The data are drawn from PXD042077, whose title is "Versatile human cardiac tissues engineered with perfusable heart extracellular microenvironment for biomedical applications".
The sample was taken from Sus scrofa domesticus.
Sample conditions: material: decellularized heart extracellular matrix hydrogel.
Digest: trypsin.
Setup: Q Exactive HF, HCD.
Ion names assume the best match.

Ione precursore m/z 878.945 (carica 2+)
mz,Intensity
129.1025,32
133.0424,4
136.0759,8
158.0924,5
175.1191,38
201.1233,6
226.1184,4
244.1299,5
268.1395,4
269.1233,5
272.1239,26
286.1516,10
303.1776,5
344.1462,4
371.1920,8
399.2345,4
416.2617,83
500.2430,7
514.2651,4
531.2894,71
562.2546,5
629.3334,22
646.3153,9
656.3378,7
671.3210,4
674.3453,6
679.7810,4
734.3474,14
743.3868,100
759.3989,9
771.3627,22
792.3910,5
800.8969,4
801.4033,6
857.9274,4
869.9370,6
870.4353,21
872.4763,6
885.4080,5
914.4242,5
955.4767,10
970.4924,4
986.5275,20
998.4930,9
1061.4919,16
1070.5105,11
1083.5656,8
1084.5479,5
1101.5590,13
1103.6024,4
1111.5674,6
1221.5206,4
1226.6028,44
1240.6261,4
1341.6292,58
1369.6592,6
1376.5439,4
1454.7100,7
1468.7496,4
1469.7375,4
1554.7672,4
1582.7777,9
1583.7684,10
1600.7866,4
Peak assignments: y1 175.12, y2 303.18, y3 416.26, y4 531.29, y5 646.32, y6 759.40, y7 872.48, y8 986.53, y9 1101.56, y10 2+ 629.33, y12 2+ 743.39, y13 1600.79, y13 2+ 800.90, b2 272.12, b3 371.19, b5 656.34, b6 771.36, b7 885.41, b8 998.49, b9 1111.57, b10 1226.60, b11 1341.63, b11 2+ 671.32, b12 1454.71, b13 1582.78, y1-NH3 158.09, y2-NH3 286.15, y3-NH3 399.23, y4-NH3 514.27, y10-NH3 1240.63, y11-NH3 1369.66, y12-NH3 1468.75, y13-NH3 1583.77, y13-NH3 2+ 792.39, a1 129.10, a2 244.13, a8 970.49, a13 1554.77, precursor-H2O 2+ 869.94, precursor-NH3 2+ 870.44, int DVE 344.15, int DVER 500.24, y13 2+ M+1 801.40
Ranking:
1. [+57.0215]-VDVERDNLLDDLQR	85%
Modified residues: carbamidomethylation on the N-terminus | Chemical formula: C72H121N23O28 | Monoisotopic mass: 1755.8751 Da | Matched intensity: 85% | Bonds covered: 13 of 13 | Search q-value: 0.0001 | Residues the ladder does not order: none